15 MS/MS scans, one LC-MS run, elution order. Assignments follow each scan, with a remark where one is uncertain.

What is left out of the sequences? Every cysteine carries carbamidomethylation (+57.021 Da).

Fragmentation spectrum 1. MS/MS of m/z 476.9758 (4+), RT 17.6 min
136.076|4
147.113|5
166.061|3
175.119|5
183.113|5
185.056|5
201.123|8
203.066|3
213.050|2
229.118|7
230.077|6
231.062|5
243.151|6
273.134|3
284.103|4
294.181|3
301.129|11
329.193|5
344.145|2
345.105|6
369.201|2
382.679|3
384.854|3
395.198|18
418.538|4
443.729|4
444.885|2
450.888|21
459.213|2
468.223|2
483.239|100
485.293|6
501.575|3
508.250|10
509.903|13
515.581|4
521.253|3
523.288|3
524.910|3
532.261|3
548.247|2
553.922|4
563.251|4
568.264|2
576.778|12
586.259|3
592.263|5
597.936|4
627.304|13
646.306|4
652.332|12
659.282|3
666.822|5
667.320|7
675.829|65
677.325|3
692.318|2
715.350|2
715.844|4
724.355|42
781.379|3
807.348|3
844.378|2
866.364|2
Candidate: none found
Measured neutral mass: 1903.874 Da

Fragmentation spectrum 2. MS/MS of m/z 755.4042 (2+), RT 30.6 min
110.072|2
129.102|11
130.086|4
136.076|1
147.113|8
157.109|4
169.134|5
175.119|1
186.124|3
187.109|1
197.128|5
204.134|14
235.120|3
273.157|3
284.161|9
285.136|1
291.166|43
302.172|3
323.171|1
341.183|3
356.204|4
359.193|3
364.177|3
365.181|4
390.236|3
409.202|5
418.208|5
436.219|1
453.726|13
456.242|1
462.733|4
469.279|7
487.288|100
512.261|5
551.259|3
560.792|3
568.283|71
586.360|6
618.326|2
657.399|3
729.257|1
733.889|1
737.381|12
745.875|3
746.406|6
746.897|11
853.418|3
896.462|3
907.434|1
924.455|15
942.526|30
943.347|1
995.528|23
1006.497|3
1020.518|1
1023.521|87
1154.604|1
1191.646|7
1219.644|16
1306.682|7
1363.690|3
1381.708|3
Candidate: not identified
Measured neutral mass: 1508.794 Da

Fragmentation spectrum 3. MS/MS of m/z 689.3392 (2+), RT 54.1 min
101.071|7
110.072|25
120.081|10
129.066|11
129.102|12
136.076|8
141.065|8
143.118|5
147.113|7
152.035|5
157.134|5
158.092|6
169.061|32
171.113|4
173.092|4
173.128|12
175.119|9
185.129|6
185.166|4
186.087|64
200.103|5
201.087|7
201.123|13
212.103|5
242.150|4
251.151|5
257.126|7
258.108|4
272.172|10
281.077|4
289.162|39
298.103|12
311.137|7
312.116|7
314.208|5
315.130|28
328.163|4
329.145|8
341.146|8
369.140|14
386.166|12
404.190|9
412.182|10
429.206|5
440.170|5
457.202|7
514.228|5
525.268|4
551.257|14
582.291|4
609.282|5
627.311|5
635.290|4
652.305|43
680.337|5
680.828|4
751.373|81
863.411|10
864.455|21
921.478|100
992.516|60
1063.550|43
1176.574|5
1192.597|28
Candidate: not identified
Measured neutral mass: 1376.664 Da

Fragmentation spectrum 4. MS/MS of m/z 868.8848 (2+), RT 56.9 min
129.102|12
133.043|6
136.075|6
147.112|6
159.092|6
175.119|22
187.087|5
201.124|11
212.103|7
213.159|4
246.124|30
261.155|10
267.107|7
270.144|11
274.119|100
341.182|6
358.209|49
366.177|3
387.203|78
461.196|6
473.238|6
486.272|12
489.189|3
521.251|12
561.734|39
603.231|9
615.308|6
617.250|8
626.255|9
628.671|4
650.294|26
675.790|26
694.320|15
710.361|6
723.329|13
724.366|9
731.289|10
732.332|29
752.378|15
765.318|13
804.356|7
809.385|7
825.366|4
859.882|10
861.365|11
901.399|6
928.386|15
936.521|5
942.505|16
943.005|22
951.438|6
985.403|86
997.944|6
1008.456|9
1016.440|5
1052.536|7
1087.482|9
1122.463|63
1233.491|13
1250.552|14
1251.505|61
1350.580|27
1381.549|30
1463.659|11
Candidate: SWLVEHGYDEAM(+15.99)GAR, probability 99%
Precursor error: -4.2 ppm; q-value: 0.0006; Measured neutral mass: 1735.755 Da
Interpreted peaks:
129.102|12 = ?
133.043|6 = ?
136.075|6 = imm Y
147.112|6 = ?
159.092|6 = imm W
175.119|22 = y1
187.087|5 = ?
201.124|11 = ?
212.103|7 = ?
213.159|4 = int. LV
246.124|30 = a2
261.155|10 = ?
267.107|7 = int. EH
270.144|11 = ?
274.119|100 = b2
341.182|6 = ?
358.209|49 = ?
366.177|3 = int. VEH
387.203|78 = b3
461.196|6 = ?
473.238|6 = ?
486.272|12 = b4
489.189|3 = ?
521.251|12 = y5
561.734|39 = y10 2+
603.231|9 = ?
615.308|6 = b5
617.250|8 = y11-H2O 2+
626.255|9 = y11 2+
628.671|4 = ?
650.294|26 = y6
675.790|26 = y12 2+
694.320|15 = ?
710.361|6 = ?
723.329|13 = y13-H2O 2+
724.366|9 = ?
731.289|10 = ?
732.332|29 = y13 2+
752.378|15 = b6
765.318|13 = y7
804.356|7 = ?
809.385|7 = b7
825.366|4 = y14 2+
859.882|10 = precursor-H2O 2+
861.365|11 = ?
901.399|6 = ?
928.386|15 = y8
936.521|5 = ?
942.505|16 = ?
943.005|22 = ?
951.438|6 = ?
985.403|86 = y9
997.944|6 = ?
1008.456|9 = ?
1016.440|5 = ?
1052.536|7 = ?
1087.482|9 = b9
1122.463|63 = y10
1233.491|13 = y11-H2O
1250.552|14 = ?
1251.505|61 = y11
1350.580|27 = y12
1381.549|30 = ?
1463.659|11 = y13

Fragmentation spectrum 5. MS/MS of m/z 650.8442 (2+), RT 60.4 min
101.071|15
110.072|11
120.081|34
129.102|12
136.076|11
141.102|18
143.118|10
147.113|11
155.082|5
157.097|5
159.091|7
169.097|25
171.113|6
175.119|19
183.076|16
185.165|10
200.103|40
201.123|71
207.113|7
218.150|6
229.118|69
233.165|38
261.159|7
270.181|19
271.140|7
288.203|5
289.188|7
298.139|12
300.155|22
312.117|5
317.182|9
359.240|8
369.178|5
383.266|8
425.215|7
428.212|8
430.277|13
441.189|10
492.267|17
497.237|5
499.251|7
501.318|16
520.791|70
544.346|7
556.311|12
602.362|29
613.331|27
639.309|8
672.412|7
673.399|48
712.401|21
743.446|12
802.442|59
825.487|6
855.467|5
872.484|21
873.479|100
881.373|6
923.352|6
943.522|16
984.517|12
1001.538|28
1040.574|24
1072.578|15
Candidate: unidentified
Measured neutral mass: 1299.674 Da

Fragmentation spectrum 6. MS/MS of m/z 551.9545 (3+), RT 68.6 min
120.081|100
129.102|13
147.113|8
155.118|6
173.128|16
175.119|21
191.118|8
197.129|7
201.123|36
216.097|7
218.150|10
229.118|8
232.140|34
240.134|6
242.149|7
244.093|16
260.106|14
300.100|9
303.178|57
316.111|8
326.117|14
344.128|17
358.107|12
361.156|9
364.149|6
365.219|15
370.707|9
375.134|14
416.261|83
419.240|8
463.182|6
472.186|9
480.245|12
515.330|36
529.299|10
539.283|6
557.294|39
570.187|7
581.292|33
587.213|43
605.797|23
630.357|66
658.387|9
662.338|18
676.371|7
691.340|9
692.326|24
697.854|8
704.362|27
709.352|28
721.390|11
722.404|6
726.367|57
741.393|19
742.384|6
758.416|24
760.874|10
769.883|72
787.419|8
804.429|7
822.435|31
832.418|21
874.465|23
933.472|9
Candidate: LSGALTEEEFRPFR selected as M+2, probability 99%
Measured neutral mass: 1652.842 Da (M+2 peak)
Interpreted peaks:
120.081|100 = imm F
129.102|13 = ?
147.113|8 = ?
155.118|6 = ?
173.128|16 = a2
175.119|21 = y1
191.118|8 = ?
197.129|7 = ?
201.123|36 = b2
216.097|7 = int. SGA
218.150|10 = ?
229.118|8 = ?
232.140|34 = ?
240.134|6 = b3-H2O
242.149|7 = int. GAL
244.093|16 = ?
260.106|14 = ?
300.100|9 = ?
303.178|57 = ?
316.111|8 = ?
326.117|14 = ?
344.128|17 = ?
358.107|12 = ?
361.156|9 = ?
364.149|6 = ?
365.219|15 = ?
370.707|9 = ?
375.134|14 = ?
416.261|83 = ?
419.240|8 = y3
463.182|6 = ?
472.186|9 = ?
480.245|12 = ?
515.330|36 = ?
529.299|10 = ?
539.283|6 = ?
557.294|39 = ?
570.187|7 = ?
581.292|33 = ?
587.213|43 = ?
605.797|23 = y9 2+
630.357|66 = ?
658.387|9 = ?
662.338|18 = y10 2+
676.371|7 = ?
691.340|9 = ?
692.326|24 = ?
697.854|8 = y11 2+
704.362|27 = ?
709.352|28 = ?
721.390|11 = ?
722.404|6 = y5
726.367|57 = y12 2+
741.393|19 = ?
742.384|6 = ?
758.416|24 = ?
760.874|10 = y13-H2O 2+
769.883|72 = y13 2+
787.419|8 = ?
804.429|7 = ?
822.435|31 = ?
832.418|21 = ?
874.465|23 = ?
933.472|9 = ?

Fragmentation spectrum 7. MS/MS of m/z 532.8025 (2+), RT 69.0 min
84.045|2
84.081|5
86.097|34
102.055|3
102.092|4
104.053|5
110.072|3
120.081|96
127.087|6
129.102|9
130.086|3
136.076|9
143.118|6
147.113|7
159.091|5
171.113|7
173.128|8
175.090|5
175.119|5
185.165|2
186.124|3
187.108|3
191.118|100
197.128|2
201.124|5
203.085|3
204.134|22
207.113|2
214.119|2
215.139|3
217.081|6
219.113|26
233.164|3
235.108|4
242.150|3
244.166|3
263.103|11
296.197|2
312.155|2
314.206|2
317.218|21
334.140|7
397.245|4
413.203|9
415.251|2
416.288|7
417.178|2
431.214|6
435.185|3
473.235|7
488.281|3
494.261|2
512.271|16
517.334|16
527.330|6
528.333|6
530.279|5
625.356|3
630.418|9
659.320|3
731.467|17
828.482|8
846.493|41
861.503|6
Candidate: AFDTLTVIGK, probability 99%
Precursor error: -0.9 ppm; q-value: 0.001; Measured neutral mass: 1063.590 Da
Interpreted peaks:
84.045|2 = ?
84.081|5 = imm K-NH3
86.097|34 = imm L/I
102.055|3 = ?
102.092|4 = ?
104.053|5 = ?
110.072|3 = ?
120.081|96 = imm F
127.087|6 = ?
129.102|9 = y1-H2O
130.086|3 = y1-NH3
136.076|9 = ?
143.118|6 = int. IG-CO
147.113|7 = y1
159.091|5 = ?
171.113|7 = int. IG
173.128|8 = int. TV-CO
175.090|5 = ?
175.119|5 = ?
185.165|2 = ?
186.124|3 = y2-H2O
187.108|3 = y2-NH3
191.118|100 = a2
197.128|2 = int. TL-H2O
201.124|5 = int. TV
203.085|3 = ?
204.134|22 = y2
207.113|2 = ?
214.119|2 = ?
215.139|3 = int. TL
217.081|6 = int. DT
219.113|26 = b2
233.164|3 = ?
235.108|4 = int. FD-CO
242.150|3 = ?
244.166|3 = ?
263.103|11 = int. FD
296.197|2 = int. LTV-H2O
312.155|2 = ?
314.206|2 = int. LTV
317.218|21 = y3
334.140|7 = b3
397.245|4 = ?
413.203|9 = ?
415.251|2 = ?
416.288|7 = y4
417.178|2 = b4-H2O
431.214|6 = int. DTLT
435.185|3 = b4
473.235|7 = ?
488.281|3 = y9-H2O 2+
494.261|2 = ?
512.271|16 = ?
517.334|16 = y5
527.330|6 = ?
528.333|6 = ?
530.279|5 = ?
625.356|3 = ?
630.418|9 = y6
659.320|3 = ?
731.467|17 = y7
828.482|8 = y8-H2O
846.493|41 = y8
861.503|6 = ?

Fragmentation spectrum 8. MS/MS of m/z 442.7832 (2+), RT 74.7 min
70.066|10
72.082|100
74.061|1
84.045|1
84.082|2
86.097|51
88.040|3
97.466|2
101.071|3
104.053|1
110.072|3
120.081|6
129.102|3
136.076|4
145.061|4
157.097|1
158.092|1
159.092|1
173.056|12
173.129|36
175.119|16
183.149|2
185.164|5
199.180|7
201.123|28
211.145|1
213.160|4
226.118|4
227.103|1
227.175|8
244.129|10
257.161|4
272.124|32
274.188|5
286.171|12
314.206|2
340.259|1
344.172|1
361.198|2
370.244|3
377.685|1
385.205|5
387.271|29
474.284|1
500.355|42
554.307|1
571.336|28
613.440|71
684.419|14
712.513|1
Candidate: N(+0.98)GVLILVR, probability 99%
Precursor error: +3.1 ppm; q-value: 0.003; Measured neutral mass: 883.552 Da
Interpreted peaks:
70.066|10 = ?
72.082|100 = imm V
74.061|1 = ?
84.045|1 = ?
84.082|2 = ?
86.097|51 = imm L/I
88.040|3 = a1
97.466|2 = ?
101.071|3 = ?
104.053|1 = ?
110.072|3 = ?
120.081|6 = ?
129.102|3 = int. GV-CO
136.076|4 = ?
145.061|4 = a2
157.097|1 = int. GV
158.092|1 = y1-NH3
159.092|1 = ?
173.056|12 = b2
173.129|36 = ?
175.119|16 = y1
183.149|2 = ?
185.164|5 = int. VL-CO
199.180|7 = int. LI-CO
201.123|28 = ?
211.145|1 = ?
213.160|4 = int. VL
226.118|4 = ?
227.103|1 = ?
227.175|8 = int. LI
244.129|10 = a3
257.161|4 = y2-NH3
272.124|32 = b3
274.188|5 = y2
286.171|12 = ?
314.206|2 = ?
340.259|1 = int. LIL
344.172|1 = ?
361.198|2 = ?
370.244|3 = y3-NH3
377.685|1 = ?
385.205|5 = b4
387.271|29 = y3
474.284|1 = ?
500.355|42 = y4
554.307|1 = ?
571.336|28 = ?
613.440|71 = y5
684.419|14 = ?
712.513|1 = y6

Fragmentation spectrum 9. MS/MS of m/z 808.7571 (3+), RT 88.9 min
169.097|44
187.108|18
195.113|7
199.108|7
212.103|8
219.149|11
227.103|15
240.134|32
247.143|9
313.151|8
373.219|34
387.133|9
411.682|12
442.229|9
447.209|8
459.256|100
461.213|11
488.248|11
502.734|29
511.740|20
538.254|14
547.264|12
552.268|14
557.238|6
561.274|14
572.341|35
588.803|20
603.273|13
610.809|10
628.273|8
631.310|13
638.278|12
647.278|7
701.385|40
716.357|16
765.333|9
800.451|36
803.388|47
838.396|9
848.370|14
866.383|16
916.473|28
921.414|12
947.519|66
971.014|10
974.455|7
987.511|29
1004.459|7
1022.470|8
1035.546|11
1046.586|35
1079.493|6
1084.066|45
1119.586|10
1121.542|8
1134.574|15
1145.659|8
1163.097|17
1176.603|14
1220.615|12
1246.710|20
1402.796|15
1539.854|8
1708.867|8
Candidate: VSAAESLPEHGVTVVFVELPNTK selected as M+1, probability 90%
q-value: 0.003; Measured neutral mass: 2423.249 Da (M+1 peak)
Interpreted peaks:
169.097|44 = b2-H2O
187.108|18 = b2
195.113|7 = ?
199.108|7 = ?
212.103|8 = ?
219.149|11 = ?
227.103|15 = ?
240.134|32 = b3-H2O
247.143|9 = ?
313.151|8 = int. PNT
373.219|34 = ?
387.133|9 = ?
411.682|12 = ?
442.229|9 = y4-NH3
447.209|8 = ?
459.256|100 = y4
461.213|11 = ?
488.248|11 = ?
502.734|29 = ?
511.740|20 = ?
538.254|14 = ?
547.264|12 = ?
552.268|14 = ?
557.238|6 = ?
561.274|14 = ?
572.341|35 = y5
588.803|20 = ?
603.273|13 = ?
610.809|10 = ?
628.273|8 = ?
631.310|13 = ?
638.278|12 = ?
647.278|7 = ?
701.385|40 = y6
716.357|16 = ?
765.333|9 = ?
800.451|36 = y7
803.388|47 = ?
838.396|9 = ?
848.370|14 = ?
866.383|16 = ?
916.473|28 = ?
921.414|12 = ?
947.519|66 = y8
971.014|10 = ?
974.455|7 = ?
987.511|29 = ?
1004.459|7 = ?
1022.470|8 = ?
1035.546|11 = ?
1046.586|35 = y9
1079.493|6 = ?
1084.066|45 = ?
1119.586|10 = ?
1121.542|8 = ?
1134.574|15 = ?
1145.659|8 = y10
1163.097|17 = ?
1176.603|14 = ?
1220.615|12 = ?
1246.710|20 = y11
1402.796|15 = y13
1539.854|8 = y14
1708.867|8 = ?

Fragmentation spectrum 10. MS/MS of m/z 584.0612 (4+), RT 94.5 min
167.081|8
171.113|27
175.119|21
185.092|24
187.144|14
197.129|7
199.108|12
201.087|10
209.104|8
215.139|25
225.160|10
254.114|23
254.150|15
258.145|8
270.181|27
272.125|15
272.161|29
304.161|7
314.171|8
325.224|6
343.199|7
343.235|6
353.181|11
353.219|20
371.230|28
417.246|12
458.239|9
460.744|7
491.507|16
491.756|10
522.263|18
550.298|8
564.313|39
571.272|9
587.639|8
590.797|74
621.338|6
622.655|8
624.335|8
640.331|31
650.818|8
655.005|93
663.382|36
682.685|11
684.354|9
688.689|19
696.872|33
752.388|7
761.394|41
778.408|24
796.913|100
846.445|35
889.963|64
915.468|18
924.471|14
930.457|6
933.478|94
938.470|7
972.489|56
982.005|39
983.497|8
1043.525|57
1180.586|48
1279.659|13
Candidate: VGLTPSSVAELAHAGHE(+14.02)VFIER, probability 85%
Precursor error: -0.8 ppm; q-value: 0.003; Measured neutral mass: 2332.216 Da
Interpreted peaks:
167.081|8 = int. PS-H2O
171.113|27 = int. GL
175.119|21 = y1
185.092|24 = int. PS
187.144|14 = int. LT-CO
197.129|7 = int. LT-H2O
199.108|12 = int. TP
201.087|10 = int. AE
209.104|8 = int. AH
215.139|25 = int. LT
225.160|10 = ?
254.114|23 = int. PSS-H2O
254.150|15 = int. GLT-H2O
258.145|8 = int. SVA
270.181|27 = b3
272.125|15 = int. PSS
272.161|29 = int. GLT
304.161|7 = y2
314.171|8 = int. AEL
325.224|6 = ?
343.199|7 = ?
343.235|6 = a4
353.181|11 = ?
353.219|20 = b4-H2O
371.230|28 = b4
417.246|12 = y3
458.239|9 = ?
460.744|7 = ?
491.507|16 = ?
491.756|10 = y8-H2O 2+
522.263|18 = ?
550.298|8 = ?
564.313|39 = y4
571.272|9 = int. PSSVAE
587.639|8 = ?
590.797|74 = ?
621.338|6 = ?
622.655|8 = y17 3+
624.335|8 = b7-H2O
640.331|31 = y11 2+
650.818|8 = ?
655.005|93 = y18 3+
663.382|36 = y5
682.685|11 = ?
684.354|9 = ?
688.689|19 = y19 3+
696.872|33 = y12 2+
752.388|7 = y13-H2O 2+
761.394|41 = y13 2+
778.408|24 = precursor 3+
796.913|100 = y14 2+
846.445|35 = y15 2+
889.963|64 = y16 2+
915.468|18 = ?
924.471|14 = y17-H2O 2+
930.457|6 = ?
933.478|94 = y17 2+
938.470|7 = ?
972.489|56 = ?
982.005|39 = y18 2+
983.497|8 = y8-NH3
1043.525|57 = ?
1180.586|48 = ?
1279.659|13 = y11

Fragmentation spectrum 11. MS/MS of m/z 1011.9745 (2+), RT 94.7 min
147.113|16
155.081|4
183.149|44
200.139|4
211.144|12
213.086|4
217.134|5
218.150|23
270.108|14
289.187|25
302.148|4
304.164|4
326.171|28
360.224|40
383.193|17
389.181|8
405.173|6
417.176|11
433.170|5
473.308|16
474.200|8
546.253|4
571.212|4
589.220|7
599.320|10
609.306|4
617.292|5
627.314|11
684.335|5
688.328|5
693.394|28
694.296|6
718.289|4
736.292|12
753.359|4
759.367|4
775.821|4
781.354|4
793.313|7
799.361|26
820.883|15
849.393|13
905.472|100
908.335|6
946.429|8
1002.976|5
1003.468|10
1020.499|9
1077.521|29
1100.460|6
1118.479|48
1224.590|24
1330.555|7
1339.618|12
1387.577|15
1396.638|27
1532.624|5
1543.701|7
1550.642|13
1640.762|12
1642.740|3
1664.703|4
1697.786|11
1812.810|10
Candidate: PIDGPFGDFGDPDGYIAAAK, probability 99%
Precursor error: -1.3 ppm; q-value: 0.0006; Measured neutral mass: 2021.934 Da
Interpreted peaks:
147.113|16 = y1
155.081|4 = int. GP
183.149|44 = a2
200.139|4 = y2-H2O
211.144|12 = b2
213.086|4 = int. DP
217.134|5 = ?
218.150|23 = y2
270.108|14 = int. DGP
289.187|25 = y3
302.148|4 = int. GPF
304.164|4 = ?
326.171|28 = b3
360.224|40 = y4
383.193|17 = b4
389.181|8 = ?
405.173|6 = ?
417.176|11 = int. DGPF
433.170|5 = int. PDGY
473.308|16 = y5
474.200|8 = ?
546.253|4 = int. PDGYI
571.212|4 = ?
589.220|7 = ?
599.320|10 = a6
609.306|4 = b6-H2O
617.292|5 = int. PDGYIA
627.314|11 = b6
684.335|5 = b7
688.328|5 = ?
693.394|28 = y7
694.296|6 = ?
718.289|4 = ?
736.292|12 = ?
753.359|4 = ?
759.367|4 = ?
775.821|4 = ?
781.354|4 = b8-H2O
793.313|7 = ?
799.361|26 = b8
820.883|15 = y16 2+
849.393|13 = y17 2+
905.472|100 = y9
908.335|6 = ?
946.429|8 = b9
1002.976|5 = precursor-H2O 2+
1003.468|10 = ?
1020.499|9 = y10
1077.521|29 = y11
1100.460|6 = b11-H2O
1118.479|48 = b11
1224.590|24 = y12
1330.555|7 = b13
1339.618|12 = y13
1387.577|15 = b14
1396.638|27 = y14
1532.624|5 = b15-H2O
1543.701|7 = y15
1550.642|13 = b15
1640.762|12 = y16
1642.740|3 = ?
1664.703|4 = ?
1697.786|11 = y17
1812.810|10 = y18

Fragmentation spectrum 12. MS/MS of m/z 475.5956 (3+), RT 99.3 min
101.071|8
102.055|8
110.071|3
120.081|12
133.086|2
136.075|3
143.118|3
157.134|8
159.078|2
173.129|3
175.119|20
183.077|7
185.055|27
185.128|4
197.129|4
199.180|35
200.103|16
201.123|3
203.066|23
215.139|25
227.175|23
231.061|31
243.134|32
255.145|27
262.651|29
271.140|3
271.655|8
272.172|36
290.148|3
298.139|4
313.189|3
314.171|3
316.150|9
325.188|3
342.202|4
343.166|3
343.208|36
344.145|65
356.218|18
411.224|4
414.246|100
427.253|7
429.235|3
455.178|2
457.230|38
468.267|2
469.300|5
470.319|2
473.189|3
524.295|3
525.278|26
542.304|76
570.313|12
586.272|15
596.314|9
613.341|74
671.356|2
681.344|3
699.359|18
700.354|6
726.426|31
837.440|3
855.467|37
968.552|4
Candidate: unassigned
Measured neutral mass: 1423.765 Da

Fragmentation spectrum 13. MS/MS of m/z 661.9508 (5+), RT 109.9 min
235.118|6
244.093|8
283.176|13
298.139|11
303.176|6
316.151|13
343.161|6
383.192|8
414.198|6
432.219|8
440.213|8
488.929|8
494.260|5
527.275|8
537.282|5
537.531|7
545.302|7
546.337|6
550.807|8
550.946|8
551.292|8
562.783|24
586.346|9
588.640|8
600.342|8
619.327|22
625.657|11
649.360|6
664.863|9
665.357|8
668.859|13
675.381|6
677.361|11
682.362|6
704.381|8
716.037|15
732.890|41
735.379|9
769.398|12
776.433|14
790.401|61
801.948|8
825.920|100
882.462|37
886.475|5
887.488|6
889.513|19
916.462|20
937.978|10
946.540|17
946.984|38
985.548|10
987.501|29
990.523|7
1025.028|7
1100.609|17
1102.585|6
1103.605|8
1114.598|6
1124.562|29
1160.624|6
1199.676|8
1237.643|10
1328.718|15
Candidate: DVVIEPHVVIGPGVEIADGAVIHAFSHLEGAR selected as M+2, probability 90%
Measured neutral mass: 3304.718 Da (M+2 peak)
Interpreted peaks:
235.118|6 = int. PH
244.093|8 = int. ADG
283.176|13 = ?
298.139|11 = ?
303.176|6 = y3
316.151|13 = ?
343.161|6 = int. DGAV
383.192|8 = int. PGVE
414.198|6 = ?
432.219|8 = y4
440.213|8 = ?
488.929|8 = y14 3+
494.260|5 = y9 2+
527.275|8 = y15 3+
537.282|5 = ?
537.531|7 = ?
545.302|7 = y5
546.337|6 = int. PHVVI
550.807|8 = ?
550.946|8 = y16 3+
551.292|8 = ?
562.783|24 = y10 2+
586.346|9 = ?
588.640|8 = y17 3+
600.342|8 = ?
619.327|22 = y11 2+
625.657|11 = ?
649.360|6 = ?
664.863|9 = ?
665.357|8 = ?
668.859|13 = y12 2+
675.381|6 = ?
677.361|11 = ?
682.362|6 = y6
704.381|8 = y13 2+
716.037|15 = y21 3+
732.890|41 = y14 2+
735.379|9 = ?
769.398|12 = y7
776.433|14 = ?
790.401|61 = b7
801.948|8 = ?
825.920|100 = y16 2+
882.462|37 = y17 2+
886.475|5 = ?
887.488|6 = ?
889.513|19 = ?
916.462|20 = y8
937.978|10 = y18-H2O 2+
946.540|17 = ?
946.984|38 = y18 2+
985.548|10 = ?
987.501|29 = y9
990.523|7 = ?
1025.028|7 = y20 2+
1100.609|17 = ?
1102.585|6 = ?
1103.605|8 = ?
1114.598|6 = ?
1124.562|29 = y10
1160.624|6 = ?
1199.676|8 = ?
1237.643|10 = y11
1328.718|15 = ?

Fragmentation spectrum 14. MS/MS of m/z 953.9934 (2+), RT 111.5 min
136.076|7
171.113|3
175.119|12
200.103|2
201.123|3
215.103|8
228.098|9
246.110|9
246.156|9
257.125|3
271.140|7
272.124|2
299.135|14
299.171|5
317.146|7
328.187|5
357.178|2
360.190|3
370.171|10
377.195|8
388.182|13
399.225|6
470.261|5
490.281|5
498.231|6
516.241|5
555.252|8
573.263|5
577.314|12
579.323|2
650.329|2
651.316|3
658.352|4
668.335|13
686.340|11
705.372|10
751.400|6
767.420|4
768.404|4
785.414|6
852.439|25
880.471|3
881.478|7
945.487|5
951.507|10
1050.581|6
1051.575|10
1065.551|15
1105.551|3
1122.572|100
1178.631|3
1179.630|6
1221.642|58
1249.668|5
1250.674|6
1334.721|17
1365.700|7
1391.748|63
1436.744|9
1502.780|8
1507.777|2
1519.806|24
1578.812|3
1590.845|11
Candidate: none found
Measured neutral mass: 1905.972 Da

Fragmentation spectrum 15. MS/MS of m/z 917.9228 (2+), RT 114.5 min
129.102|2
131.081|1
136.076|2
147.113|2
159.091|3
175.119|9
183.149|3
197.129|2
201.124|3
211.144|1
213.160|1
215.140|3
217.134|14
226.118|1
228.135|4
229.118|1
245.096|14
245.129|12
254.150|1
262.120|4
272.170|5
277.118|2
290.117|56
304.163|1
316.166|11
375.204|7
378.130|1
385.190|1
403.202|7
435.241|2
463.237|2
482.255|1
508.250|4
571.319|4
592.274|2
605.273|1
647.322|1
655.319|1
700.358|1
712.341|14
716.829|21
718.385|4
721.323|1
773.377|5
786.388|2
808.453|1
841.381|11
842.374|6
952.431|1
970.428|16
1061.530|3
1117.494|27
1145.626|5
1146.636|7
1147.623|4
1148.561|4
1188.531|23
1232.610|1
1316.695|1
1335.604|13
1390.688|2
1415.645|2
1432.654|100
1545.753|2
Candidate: no confident match
Measured neutral mass: 1833.831 Da

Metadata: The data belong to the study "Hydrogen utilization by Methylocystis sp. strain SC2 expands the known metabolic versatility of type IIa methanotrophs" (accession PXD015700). The sample was obtained from Methylocystis hydrogenophila. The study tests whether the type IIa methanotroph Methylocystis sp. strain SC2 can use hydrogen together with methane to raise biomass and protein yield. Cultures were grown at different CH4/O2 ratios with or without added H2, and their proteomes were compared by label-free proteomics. Proteolysis was carried out with trypsin. Tandem mass spectra were obtained on Q Exactive.